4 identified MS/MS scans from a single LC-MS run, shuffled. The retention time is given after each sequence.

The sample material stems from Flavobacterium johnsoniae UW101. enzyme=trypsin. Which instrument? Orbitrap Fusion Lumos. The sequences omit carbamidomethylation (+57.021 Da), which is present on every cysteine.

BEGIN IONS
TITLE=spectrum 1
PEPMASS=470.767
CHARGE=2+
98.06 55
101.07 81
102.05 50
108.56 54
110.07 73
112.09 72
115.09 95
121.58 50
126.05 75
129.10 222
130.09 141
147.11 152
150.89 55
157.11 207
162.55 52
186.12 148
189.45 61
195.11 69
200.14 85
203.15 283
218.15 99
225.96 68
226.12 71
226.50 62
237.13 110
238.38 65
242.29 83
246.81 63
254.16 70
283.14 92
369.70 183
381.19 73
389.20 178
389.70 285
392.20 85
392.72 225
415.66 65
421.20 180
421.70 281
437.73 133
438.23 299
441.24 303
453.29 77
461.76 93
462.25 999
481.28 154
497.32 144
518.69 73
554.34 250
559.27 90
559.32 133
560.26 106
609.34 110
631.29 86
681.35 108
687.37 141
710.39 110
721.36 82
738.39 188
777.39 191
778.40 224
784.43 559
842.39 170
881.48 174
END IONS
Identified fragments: 203.15 (y1 +R(+28.03)) | 559.32 (y4 +VQE) | 687.37 (y5 +Q) | 784.43 (y6 +P) | 392.72 (y6(2+)) | 254.16 (b2 +RP) | 481.28 (b4 +QV) | 609.34 (b5 +Q) | 738.39 (b6 +E) | 186.12 (y1-NH3) | 237.13 (b2-NH3) | 721.36 (b6-NH3) | 453.29 (a4) | 710.39 (a6) | 461.76 (precursor-H2O(2+)) | 462.25 (precursor-NH3(2+)) | 101.07 (Q immonium) | 102.05 (E immonium) | 112.09 (R-NH3 immonium)
Best candidate: RPQVQER(+28.03)
Confidence: probable
Runners-up: none
Retention time: 18.7 min

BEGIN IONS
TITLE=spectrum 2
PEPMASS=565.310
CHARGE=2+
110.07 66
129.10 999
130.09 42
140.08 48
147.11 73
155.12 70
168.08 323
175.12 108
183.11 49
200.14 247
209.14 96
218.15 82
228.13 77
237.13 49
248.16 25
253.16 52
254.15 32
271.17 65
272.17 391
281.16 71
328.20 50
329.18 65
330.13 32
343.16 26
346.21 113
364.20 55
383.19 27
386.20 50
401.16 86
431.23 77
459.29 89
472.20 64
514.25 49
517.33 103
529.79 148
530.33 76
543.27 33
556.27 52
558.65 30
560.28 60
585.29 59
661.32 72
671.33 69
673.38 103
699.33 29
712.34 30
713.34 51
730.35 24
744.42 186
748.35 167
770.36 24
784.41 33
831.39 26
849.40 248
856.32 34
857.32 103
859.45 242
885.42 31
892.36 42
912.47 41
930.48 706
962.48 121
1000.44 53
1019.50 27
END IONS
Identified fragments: 147.11 (y1 +K) | 218.15 (y2 +A) | 346.21 (y3 +Q) | 459.29 (y4 +L) | 530.33 (y5 +A) | 673.38 (y6 +E(+14.02)) | 744.42 (y7 +A) | 859.45 (y8 +D) | 930.48 (y9 +A) | 529.79 (y10(2+) +K) | 200.14 (b2 +AK) | 271.17 (b3 +A) | 386.20 (b4 +D) | 671.33 (b7 +AE(+14.02)A) | 784.41 (b8 +L) | 912.47 (b9 +Q) | 129.10 (y1-H2O) | 130.09 (y1-NH3) | 328.20 (y3-H2O) | 329.18 (y3-NH3) | 183.11 (b2-NH3) | 253.16 (b3-H2O) | 254.15 (b3-NH3) | 330.13 (internal DAE(+14.02)) | 401.16 (internal ADAE(+14.02))
Best candidate: AKADAE(+14.02)ALQAK
Confidence: probable
Runners-up: none
Retention time: 20.4 min

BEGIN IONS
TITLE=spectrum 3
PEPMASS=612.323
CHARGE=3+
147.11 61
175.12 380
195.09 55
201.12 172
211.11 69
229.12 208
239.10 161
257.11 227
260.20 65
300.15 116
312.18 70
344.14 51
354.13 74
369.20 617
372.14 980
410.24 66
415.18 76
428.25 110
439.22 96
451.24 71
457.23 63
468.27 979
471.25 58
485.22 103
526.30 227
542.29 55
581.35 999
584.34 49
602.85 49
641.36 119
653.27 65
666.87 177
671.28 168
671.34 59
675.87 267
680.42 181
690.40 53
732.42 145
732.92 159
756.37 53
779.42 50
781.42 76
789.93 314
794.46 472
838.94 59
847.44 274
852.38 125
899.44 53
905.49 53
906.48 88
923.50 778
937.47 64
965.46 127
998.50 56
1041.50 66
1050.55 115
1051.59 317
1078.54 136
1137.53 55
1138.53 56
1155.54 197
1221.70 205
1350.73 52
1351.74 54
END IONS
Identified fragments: 175.12 (y1 +R) | 312.18 (y2 +H) | 369.20 (y3 +G) | 468.27 (y4 +V) | 581.35 (y5 +I) | 680.42 (y6 +V) | 794.46 (y7 +N) | 923.50 (y8 +E) | 1051.59 (y9 +K) | 526.30 (y9(2+)) | 1221.70 (y11 +GL) | 1350.73 (y12 +E) | 675.87 (y12(2+)) | 732.42 (y13(2+) +L) | 789.93 (y14(2+) +D) | 847.44 (y15(2+) +D) | 257.11 (b2 +(+42.01)-VD) | 372.14 (b3 +D) | 485.22 (b4 +L) | 671.28 (b6 +EG) | 1041.50 (b9 +LKE) | 1155.54 (b10 +N) | 451.24 (y4-NH3) | 905.49 (y8-H2O) | 906.48 (y8-NH3) | 602.85 (y11-NH3(2+)) | 666.87 (y12-H2O(2+)) | 781.42 (y14-NH3(2+)) | 239.10 (b2-H2O) | 354.13 (b3-H2O) | 653.27 (b6-H2O) | 1137.53 (b10-H2O) | 229.12 (a2) | 344.14 (a3) | 457.23 (a4) | 195.09 (internal GH) | 300.15 (internal LEG) | 415.18 (internal DLEG) | 428.25 (internal EGLK) | 471.25 (internal KENV) | 732.92 (y13(2+)+i) | 1138.53 (b10-H2O+i) | 1351.74 (y12+i)
Best candidate: (+42.01)-VDDLEGLKENVIVGHR
Confidence: probable
Runners-up: none
Retention time: 33.8 min

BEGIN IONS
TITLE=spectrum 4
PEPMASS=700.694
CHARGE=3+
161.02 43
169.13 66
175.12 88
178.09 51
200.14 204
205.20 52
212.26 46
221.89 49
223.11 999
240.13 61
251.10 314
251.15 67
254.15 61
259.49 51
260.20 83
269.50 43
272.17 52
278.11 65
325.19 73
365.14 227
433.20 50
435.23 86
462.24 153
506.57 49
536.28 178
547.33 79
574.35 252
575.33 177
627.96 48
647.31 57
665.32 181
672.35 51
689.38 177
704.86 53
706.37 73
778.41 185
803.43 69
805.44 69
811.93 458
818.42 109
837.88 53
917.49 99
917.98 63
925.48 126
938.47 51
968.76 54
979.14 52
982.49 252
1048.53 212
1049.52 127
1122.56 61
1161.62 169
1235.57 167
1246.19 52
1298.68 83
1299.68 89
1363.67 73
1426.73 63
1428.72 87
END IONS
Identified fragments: 260.20 (y2 +IK) | 574.35 (y5 +GEK) | 689.38 (y6 +N(+0.98)) | 818.42 (y7 +E) | 917.49 (y8 +V) | 1048.53 (y9 +M) | 1161.62 (y10 +L) | 1298.68 (y11 +H) | 1426.73 (y13 +GA) | 811.93 (y15(2+) +PV) | 925.48 (y17(2+) +NL) | 251.10 (b2 +SY) | 365.14 (b3 +N) | 672.35 (y6-NH3) | 704.86 (y13-H2O(2+)) | 223.11 (a2) | 251.15 (internal HL) | 254.15 (internal PVG) | 278.11 (internal YN) | 325.19 (internal NLP) | 462.24 (internal PVGAH) | 575.33 (internal PVGAHL) | 1299.68 (y11+i)
Best candidate: SYNLPVGAHLMVEN(+0.98)GEKIK
Confidence: probable
Runners-up: none
Retention time: 31.9 min